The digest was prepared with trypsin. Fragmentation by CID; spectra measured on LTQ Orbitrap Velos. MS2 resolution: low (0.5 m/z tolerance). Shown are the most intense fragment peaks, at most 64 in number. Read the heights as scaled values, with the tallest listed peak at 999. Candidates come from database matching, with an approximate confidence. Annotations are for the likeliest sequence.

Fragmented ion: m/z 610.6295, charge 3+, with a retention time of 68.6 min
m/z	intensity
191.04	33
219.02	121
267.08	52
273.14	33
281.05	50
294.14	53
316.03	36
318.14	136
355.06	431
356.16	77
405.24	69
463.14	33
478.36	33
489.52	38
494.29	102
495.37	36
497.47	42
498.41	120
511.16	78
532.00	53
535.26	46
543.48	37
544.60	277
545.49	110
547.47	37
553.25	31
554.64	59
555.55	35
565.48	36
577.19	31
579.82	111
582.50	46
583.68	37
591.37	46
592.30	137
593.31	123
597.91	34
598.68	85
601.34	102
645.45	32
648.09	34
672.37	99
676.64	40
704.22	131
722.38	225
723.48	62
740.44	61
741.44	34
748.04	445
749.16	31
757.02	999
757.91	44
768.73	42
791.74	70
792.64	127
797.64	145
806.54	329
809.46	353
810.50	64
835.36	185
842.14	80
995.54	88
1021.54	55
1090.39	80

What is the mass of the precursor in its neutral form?
It is 1828.867 Da, since (m/z − 1.00728) × 3 gives that value.

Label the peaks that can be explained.
ion	m/z
y2 +FK	294.14
y4 +AE	494.29
y6 +ID	722.38
y7 +S	809.46
y8 +W	995.54
y8²⁺	498.41
y9²⁺ +Y	579.82
y12²⁺ +PQE	757.02
y13²⁺ +V	806.54
b2 +AF	219.02
b3 +V	318.14
b6 +PQE	672.37
b7 +Y	835.36
b8 +W	1021.54
b12²⁺	704.22
y5-H2O	591.37
y5-NH3	592.30
y12-H2O²⁺	748.04
y13-H2O²⁺	797.64
a2	191.04
y4 iso1	495.37
y6 iso1	723.48
y7 iso1	810.50

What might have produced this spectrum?
AFVPQEYWSIDAEFK
Estimated probability: 99%

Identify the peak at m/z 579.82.
The ion at m/z 579.82 is y9²⁺, corresponding to the last 9 residues (YWSIDAEFK), charge 2+.